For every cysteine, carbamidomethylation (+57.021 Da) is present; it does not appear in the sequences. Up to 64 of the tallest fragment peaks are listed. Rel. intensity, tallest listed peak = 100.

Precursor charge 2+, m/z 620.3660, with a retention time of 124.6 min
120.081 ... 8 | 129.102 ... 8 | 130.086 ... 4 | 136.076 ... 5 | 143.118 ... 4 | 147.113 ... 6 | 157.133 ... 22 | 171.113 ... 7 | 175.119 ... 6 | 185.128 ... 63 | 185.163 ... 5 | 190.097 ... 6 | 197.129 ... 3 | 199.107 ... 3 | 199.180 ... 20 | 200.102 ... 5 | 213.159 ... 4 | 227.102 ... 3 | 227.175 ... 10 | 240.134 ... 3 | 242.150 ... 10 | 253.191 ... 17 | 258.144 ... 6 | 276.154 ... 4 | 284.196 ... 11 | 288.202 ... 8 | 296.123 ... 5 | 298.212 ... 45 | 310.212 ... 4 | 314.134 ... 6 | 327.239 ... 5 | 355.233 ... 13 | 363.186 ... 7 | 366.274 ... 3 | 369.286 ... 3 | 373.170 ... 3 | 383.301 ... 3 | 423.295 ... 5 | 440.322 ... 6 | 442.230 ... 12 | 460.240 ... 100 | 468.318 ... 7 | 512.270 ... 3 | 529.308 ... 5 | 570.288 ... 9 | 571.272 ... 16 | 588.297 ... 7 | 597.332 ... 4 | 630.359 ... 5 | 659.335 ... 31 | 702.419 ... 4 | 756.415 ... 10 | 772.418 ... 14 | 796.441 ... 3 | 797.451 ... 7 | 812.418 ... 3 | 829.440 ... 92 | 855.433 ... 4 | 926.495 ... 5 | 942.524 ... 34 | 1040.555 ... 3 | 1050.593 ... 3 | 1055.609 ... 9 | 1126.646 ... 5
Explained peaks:
ion	m/z
y1 +K	147.113
y2 +E	276.154
y3 +S	363.186
y4 +P	460.240
y5 +Q	588.297
y6 +A	659.335
y7 +L	772.418
y8 +G	829.440
y9 +L	942.524
y10 +L	1055.609
y11 +A	1126.646
b2 +LA	185.128
b3 +L	298.212
b5 +LG	468.318
y1-H2O	129.102
y1-NH3	130.086
y2-H2O	258.144
y4-H2O	442.230
y5-H2O	570.288
y5-NH3	571.272
y8-NH3	812.418
a2	157.133
a5	440.322
int(LG-CO)	143.118
int(LG)	171.113
int(LL-CO)	199.180
int(AQ)	200.102
int(LL)	227.175
int(GLA)	242.150
int(LLG)	284.196
int(PSE-H2O)	296.123
int(PSE)	314.134
int(ALLG)	355.233
Sequences that fit:
#1 LALLGLAQPSEK - 0.99
Formula: C56H98N14O17 | Mass error: -4.8 ppm | Species: Homo sapiens

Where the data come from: The sample originates from Homo sapiens. Recorded for this sample: run type: fraction series; strain: HEK293; material: cells; dose: 250 µg peptide; fraction: 05. The protein sample was treated with trypsin for digestion. Fragmentation used: HCD.